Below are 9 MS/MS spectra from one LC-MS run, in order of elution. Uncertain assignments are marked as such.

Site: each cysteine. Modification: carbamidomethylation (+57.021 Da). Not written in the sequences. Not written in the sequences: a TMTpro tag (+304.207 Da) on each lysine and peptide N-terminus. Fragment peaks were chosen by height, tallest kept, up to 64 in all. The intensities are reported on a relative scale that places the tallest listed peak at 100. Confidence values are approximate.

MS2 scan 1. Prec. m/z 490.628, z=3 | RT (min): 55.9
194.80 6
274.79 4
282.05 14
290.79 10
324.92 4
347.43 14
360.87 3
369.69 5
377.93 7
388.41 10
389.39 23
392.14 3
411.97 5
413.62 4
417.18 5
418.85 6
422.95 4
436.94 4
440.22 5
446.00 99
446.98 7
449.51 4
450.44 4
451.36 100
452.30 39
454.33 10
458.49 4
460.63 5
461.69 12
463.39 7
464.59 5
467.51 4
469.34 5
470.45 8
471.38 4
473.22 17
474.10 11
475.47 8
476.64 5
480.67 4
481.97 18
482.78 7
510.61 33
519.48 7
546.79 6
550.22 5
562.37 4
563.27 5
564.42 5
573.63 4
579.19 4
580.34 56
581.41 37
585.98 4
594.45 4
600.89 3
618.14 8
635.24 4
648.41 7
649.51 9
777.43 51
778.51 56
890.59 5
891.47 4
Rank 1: not identified
Precursor neutral mass: 1468.862 Da

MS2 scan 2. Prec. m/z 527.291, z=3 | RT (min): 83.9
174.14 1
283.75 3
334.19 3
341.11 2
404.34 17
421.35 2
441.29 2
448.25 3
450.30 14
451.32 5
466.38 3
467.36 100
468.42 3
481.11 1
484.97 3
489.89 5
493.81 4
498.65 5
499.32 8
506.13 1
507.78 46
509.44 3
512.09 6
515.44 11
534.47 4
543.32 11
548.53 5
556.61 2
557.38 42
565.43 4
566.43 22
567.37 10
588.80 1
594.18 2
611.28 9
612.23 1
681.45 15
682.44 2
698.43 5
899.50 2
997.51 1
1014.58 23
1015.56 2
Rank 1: unassigned
Precursor neutral mass: 1578.851 Da

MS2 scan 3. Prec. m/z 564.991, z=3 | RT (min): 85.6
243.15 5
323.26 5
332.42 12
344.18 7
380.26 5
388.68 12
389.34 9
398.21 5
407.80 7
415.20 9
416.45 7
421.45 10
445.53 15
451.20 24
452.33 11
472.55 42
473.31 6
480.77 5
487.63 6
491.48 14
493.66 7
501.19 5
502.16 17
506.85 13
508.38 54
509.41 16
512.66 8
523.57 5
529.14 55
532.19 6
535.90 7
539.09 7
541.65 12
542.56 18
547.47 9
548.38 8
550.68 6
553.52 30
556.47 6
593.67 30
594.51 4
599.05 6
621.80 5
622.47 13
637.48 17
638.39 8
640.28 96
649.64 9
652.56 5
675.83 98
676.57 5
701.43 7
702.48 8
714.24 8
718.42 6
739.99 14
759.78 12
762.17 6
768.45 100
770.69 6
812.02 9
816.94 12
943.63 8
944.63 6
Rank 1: MAELEHLGGK
Assignment confidence: less likely
Alternative assignments: none in contention
Precursor neutral mass: 1691.951 Da
Ions assigned: 451.20 y1; 472.55 y6^2+; 508.38 y2 or b6^2+; 529.14 y7^2+; 593.67 y8^2+ or b8^2+; 621.80 b9^2+

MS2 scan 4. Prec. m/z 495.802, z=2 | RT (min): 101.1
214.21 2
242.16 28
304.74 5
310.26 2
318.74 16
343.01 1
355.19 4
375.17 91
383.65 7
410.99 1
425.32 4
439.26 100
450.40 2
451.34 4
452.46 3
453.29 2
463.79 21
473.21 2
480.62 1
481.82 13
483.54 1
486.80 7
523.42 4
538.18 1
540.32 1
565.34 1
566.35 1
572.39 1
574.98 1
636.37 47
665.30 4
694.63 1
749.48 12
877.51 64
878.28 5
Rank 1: not identified
Precursor neutral mass: 989.589 Da

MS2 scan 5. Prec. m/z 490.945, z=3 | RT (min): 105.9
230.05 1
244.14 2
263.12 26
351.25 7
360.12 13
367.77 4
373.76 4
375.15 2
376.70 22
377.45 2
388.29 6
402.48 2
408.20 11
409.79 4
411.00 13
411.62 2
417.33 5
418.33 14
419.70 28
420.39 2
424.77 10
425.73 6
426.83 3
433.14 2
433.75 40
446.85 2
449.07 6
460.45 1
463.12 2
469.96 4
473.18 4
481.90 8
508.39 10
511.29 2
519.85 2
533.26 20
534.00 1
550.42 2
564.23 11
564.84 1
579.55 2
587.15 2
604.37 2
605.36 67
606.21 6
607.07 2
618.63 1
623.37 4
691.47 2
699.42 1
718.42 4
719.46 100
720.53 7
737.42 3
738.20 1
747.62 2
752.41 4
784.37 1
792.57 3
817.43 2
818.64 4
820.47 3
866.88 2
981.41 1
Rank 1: not identified
Precursor neutral mass: 1469.813 Da

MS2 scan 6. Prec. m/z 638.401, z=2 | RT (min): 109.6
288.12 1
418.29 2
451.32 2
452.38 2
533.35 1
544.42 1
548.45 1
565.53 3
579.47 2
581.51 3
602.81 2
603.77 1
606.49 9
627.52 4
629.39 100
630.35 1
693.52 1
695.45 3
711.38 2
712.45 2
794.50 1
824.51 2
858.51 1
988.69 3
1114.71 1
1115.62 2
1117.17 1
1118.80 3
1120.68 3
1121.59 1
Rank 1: LDLAAVTLR
Assignment confidence: less likely
Alternative assignments: none in contention
Precursor neutral mass: 1274.787 Da
Ions assigned: 418.29 b1; 629.39 prec-18^2+; 988.69 b7

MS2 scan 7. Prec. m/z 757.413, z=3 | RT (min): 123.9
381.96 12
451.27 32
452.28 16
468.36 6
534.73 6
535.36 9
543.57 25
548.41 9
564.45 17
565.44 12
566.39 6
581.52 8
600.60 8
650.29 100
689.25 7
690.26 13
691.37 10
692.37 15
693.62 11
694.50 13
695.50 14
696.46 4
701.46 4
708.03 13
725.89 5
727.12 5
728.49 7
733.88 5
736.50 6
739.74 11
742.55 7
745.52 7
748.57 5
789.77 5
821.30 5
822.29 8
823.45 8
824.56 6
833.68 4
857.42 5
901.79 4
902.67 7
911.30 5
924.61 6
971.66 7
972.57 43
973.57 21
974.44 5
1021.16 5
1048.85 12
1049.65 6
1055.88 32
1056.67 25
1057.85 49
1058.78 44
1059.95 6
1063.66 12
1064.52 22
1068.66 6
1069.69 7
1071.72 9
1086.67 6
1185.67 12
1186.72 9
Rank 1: YLLYDVNPPEGFNLRR
Assignment confidence: highly likely
Alternative assignments: none in contention
Modified residues: only the fixed ones
Share of listed intensity explained: 36%
Bonds covered: 9 of 15
Precursor neutral mass: 2269.217 Da
Ions assigned: 381.96 y6^2+; 468.36 b1; 543.57 y9^2+; 581.52 b2; 600.60 y10^2+; 650.29 y11^2+; 690.26 b9^2+; 694.50 b3; 745.52 y6-17; 972.57 b5; 973.57 b5 isotope; 1048.85 b15^2+; 1071.72 b6; 1185.67 b7; 1186.72 b7 isotope

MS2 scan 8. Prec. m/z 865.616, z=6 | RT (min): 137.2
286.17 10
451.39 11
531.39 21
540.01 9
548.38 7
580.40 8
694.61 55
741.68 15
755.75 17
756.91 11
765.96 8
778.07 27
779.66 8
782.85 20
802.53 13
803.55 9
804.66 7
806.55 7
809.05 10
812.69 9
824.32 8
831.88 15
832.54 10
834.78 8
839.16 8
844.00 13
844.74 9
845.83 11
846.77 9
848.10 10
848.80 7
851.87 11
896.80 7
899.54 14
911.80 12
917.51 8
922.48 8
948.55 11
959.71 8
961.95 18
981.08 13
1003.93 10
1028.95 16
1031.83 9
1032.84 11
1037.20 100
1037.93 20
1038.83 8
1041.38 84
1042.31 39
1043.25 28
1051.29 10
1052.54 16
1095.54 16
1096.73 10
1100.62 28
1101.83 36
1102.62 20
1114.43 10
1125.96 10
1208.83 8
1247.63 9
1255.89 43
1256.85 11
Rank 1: not identified
Precursor neutral mass: 5187.652 Da

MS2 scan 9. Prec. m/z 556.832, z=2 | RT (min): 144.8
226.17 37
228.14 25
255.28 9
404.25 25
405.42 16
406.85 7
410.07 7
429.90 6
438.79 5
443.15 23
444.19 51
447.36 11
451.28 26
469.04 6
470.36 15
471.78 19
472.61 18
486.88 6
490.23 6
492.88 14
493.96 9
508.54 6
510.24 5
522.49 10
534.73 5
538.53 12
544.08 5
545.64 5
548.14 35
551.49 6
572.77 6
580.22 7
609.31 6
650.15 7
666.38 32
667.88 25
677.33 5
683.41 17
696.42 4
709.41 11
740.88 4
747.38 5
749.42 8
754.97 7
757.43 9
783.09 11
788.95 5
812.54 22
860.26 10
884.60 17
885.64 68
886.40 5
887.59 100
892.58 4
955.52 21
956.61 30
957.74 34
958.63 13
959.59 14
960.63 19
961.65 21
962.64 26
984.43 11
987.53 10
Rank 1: no reliable match
Precursor neutral mass: 1111.649 Da

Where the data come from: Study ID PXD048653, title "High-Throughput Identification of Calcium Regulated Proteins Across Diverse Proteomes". The sample was obtained from Homo sapiens. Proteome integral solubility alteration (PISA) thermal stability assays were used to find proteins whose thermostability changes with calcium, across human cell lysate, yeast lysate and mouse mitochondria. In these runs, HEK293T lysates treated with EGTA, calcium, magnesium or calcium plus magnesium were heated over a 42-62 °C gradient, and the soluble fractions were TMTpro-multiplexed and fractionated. HEK293T lysate mixed with EGTA, CaCl2, MgCl2 or both, heated 42-62 °C, soluble fraction collected; reduced, alkylated, SP3 cleanup, LysC/trypsin digestion, TMTpro labelling, fractionation; Orbitrap Eclipse LC-MS/MS. Sample details: strain: HEK293T; material: cell lysate, soluble fraction after heating; treatment: thermal gradient 42-62 °C (PISA); fraction: 2. Protease for the digest: trypsin. The fragmentation method was CID, and the measurements were made on Orbitrap Eclipse. Fragments were measured at unit resolution, so match them within 0.5 m/z.